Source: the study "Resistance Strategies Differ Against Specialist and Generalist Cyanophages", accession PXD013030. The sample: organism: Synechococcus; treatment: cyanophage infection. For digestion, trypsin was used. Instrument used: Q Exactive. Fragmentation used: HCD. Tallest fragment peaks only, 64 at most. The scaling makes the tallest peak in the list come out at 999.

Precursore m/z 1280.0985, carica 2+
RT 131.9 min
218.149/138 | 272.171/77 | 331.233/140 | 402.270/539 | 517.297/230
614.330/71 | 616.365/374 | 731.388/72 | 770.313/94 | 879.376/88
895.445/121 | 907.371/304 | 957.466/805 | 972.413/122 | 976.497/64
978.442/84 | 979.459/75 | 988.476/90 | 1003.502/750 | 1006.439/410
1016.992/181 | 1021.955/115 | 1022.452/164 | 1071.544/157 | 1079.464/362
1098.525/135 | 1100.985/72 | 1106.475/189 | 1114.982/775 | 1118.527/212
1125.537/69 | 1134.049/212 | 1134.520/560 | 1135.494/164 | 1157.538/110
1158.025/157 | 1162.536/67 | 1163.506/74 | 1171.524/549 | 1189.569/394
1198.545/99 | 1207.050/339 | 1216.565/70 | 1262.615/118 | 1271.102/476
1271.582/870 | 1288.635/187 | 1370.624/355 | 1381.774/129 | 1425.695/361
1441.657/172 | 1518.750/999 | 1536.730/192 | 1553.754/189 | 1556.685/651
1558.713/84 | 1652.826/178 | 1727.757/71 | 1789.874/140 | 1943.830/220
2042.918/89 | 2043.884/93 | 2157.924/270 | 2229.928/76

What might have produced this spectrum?
YEAYGWHVQHVADGNTDVDAIAK
Assignment confidence: confident, 99%

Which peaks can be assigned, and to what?
218.149 -> y(2) | 331.233 -> y(3) | 402.270 -> y(4) | 517.297 -> y(5) | 616.365 -> y(6) | 731.388 -> y(7) | 1003.502 -> y(10) | 1118.527 -> y(11) | 1189.569 -> y(12) | 1288.635 -> y(13) | 1425.695 -> y(14) | 1553.754 -> y(15) | 1652.826 -> y(16) | 1789.874 -> y(17) | 895.445 -> y(17)²⁺ | 988.476 -> y(18)²⁺ | 1016.992 -> y(19)²⁺ | 1098.525 -> y(20)²⁺ | 1134.049 -> y(21)²⁺ | 770.313 -> b(6) | 907.371 -> b(7) | 1006.439 -> b(8) | 1370.624 -> b(11) | 1441.657 -> b(12) | 1556.685 -> b(13) | 1727.757 -> b(15) | 1943.830 -> b(17) | 972.413 -> b(17)²⁺ | 1021.955 -> b(18)²⁺ | 2157.924 -> b(19) | 1079.464 -> b(19)²⁺ | 1114.982 -> b(20)²⁺ | 1171.524 -> b(21)²⁺ | 1207.050 -> b(22)²⁺ | 1536.730 -> y(15)-NH3 | 1125.537 -> y(21)-NH3²⁺ | 1106.475 -> b(20)-NH3²⁺ | 879.376 -> a(7) | 978.442 -> a(8) | 1271.102 -> precursor-H2O²⁺ | 1022.452 -> b(18)²⁺ isotope

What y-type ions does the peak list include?
y2, y3, y4, y5, y6, y7, y10, y11, y12, y13, y14, y15, y16, y17, y18, y19, y20 and y21.

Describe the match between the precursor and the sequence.
Theory gives m/z 1280.0986; the error is then -0.1 ppm.